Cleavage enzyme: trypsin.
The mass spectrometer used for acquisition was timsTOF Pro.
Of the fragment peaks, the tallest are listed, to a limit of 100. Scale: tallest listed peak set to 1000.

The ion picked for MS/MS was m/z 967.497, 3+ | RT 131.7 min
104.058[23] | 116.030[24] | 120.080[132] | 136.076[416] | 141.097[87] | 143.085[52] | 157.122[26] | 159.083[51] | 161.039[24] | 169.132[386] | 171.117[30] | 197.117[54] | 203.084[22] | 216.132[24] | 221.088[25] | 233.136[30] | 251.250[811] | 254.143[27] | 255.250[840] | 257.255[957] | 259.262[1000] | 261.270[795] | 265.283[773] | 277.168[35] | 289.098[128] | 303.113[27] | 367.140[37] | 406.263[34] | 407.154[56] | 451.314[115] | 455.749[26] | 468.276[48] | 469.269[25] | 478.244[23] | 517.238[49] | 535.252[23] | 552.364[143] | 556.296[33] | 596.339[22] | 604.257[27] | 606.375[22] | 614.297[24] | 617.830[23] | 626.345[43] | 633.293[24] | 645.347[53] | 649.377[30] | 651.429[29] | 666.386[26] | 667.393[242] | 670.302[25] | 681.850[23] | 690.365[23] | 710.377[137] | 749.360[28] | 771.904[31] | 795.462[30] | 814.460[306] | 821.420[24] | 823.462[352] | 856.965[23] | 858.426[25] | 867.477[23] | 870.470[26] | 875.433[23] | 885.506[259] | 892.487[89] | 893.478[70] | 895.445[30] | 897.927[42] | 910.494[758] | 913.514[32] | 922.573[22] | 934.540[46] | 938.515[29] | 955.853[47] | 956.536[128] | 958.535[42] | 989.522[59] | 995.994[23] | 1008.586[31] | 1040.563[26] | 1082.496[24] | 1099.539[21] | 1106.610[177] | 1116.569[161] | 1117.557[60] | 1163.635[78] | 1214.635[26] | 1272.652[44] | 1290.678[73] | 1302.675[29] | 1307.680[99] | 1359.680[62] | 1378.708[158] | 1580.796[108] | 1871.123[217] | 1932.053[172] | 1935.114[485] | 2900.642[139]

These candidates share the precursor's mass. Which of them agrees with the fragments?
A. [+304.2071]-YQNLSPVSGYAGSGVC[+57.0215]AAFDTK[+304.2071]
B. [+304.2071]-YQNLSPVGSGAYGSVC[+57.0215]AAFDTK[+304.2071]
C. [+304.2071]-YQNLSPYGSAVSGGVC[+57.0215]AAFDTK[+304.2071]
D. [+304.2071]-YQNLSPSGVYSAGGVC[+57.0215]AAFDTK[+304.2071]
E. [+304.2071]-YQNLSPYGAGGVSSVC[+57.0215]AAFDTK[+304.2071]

B, that is, [+304.2071]-YQNLSPVGSGAYGSVC[+57.0215]AAFDTK[+304.2071]. The number of matched b and y ions is 17 for A, 20 for B, 14 for C, 15 for D and 14 for E.

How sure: 99%
Fragment annotation: 120.080 (F immonium), 136.076 (Y immonium), 303.113 (internal C[+57.0215]AA), 451.314 (y1), 468.276 (b1), 552.364 (y2), 596.339 (b2), 649.377 (y3-18), 667.393 (y3), 710.377 (b3), 795.462 (a4), 814.460 (y4), 823.462 (b4), 867.477 (y5-18), 885.506 (y5), 892.487 (b5-18), 893.478 (b5-17), 897.927 (y15^2+), 910.494 (b5), 938.515 (y6-18), 956.536 (y6), 989.522 (b6-18), 995.994 (y17^2+), 1099.539 (y7-17), 1106.610 (b7), 1116.569 (y7), 1163.635 (b8), 1290.678 (b10-17), 1302.675 (y9), 1307.680 (b10), 1359.680 (y10), 1378.708 (b11), 1580.796 (b13-18)